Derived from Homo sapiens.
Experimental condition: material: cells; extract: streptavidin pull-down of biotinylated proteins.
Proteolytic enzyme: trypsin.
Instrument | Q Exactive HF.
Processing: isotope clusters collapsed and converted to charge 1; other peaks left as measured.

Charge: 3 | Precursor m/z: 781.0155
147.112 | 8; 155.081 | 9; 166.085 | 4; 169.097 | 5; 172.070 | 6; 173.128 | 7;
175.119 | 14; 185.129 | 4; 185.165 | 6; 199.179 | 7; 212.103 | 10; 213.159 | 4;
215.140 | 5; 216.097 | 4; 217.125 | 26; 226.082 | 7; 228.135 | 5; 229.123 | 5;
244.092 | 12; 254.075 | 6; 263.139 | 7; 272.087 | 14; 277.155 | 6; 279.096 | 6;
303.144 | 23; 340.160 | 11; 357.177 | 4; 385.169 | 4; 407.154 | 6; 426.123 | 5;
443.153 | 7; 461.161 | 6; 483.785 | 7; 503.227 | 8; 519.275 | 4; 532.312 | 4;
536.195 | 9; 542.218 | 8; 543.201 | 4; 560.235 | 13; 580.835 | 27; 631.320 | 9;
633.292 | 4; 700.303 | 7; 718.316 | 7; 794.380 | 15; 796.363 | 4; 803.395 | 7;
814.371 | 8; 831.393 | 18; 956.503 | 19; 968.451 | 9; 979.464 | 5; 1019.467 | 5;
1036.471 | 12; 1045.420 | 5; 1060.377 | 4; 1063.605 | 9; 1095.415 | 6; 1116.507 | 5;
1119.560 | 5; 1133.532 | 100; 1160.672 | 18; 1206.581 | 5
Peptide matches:
* SGNSDVYENEIPGGQYTNLHF (0.99)
Matched intensity: 41% | Cleavages seen: 10 of 20 | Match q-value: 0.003 | Taxon: Homo sapiens | Cleavage: one end was not made by the enzyme
Annotated peaks: {"166.085": "y1", "303.144": "y2", "631.320": "y5", "794.380": "y6", "979.464": "y8", "1036.471": "y9", "1133.532": "y10", "461.161": "b5", "560.235": "b6", "1095.415": "b10", "1116.507": "y10-NH3", "443.153": "b5-H2O", "542.218": "b6-H2O", "543.201": "b6-NH3", "212.103": "internal PGG", "340.160": "internal PGGQ", "357.177": "internal NEI", "407.154": "internal YEN", "536.195": "internal YENE"}